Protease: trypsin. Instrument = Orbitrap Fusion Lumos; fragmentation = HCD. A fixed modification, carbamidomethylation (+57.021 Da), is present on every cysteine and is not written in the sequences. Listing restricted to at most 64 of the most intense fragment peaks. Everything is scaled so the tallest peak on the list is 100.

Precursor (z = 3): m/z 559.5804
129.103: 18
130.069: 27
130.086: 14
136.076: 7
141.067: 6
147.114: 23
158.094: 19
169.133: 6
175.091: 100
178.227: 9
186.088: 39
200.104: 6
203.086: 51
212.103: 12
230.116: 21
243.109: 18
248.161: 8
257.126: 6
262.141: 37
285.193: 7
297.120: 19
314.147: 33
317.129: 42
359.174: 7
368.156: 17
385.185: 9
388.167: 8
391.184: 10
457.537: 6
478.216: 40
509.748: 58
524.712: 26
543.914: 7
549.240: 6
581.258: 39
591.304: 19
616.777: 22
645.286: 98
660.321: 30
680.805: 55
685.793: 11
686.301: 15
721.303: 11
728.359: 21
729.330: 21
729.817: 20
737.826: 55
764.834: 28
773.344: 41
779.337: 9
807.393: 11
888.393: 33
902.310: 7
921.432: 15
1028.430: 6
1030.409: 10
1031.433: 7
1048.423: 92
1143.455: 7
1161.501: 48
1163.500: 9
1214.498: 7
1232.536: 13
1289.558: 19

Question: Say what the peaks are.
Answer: y1 +K = 147.114 | y2 +D = 262.141 | y3 +E = 391.184 | y4 +S = 478.216 | y5 +L = 591.304 | y6 +H = 728.359 | y7 +C = 888.393 | y8 +C = 1048.423 | y8++ = 524.712 | y9 +I = 1161.501 | y9++ = 581.258 | y10 +A = 1232.536 | y10++ = 616.777 | y11 +G = 1289.558 | y11++ = 645.286 | y12++ +A = 680.805 | y13++ +N = 737.826 | y14++ +A = 773.344 | b2 +MA = 203.086 | b3 +N = 317.129 | b4 +A = 388.167 | y1-H2O = 129.103 | y1-NH3 = 130.086 | y8-H2O = 1030.409 | y14-NH3++ = 764.834 | a2 = 175.091 | internal AN-CO = 158.094 | internal AN = 186.088 | internal AGA = 200.104 | internal NAG = 243.109 | internal ANA = 257.126 | internal ANAG = 314.147

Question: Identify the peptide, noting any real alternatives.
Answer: MANAGAICCHLSEDK
Confidence: 0.99
Close rivals: none close

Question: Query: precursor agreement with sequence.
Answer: Since the calculated m/z is 559.5778, the error works out to +4.6 ppm.

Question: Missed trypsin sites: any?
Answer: Count: 0.

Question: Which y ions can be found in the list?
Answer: y1, y2, y3, y4, y5, y6, y7, y8, y9, y10, y11, y12, y13 and y14.

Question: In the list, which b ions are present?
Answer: b2, b3 and b4.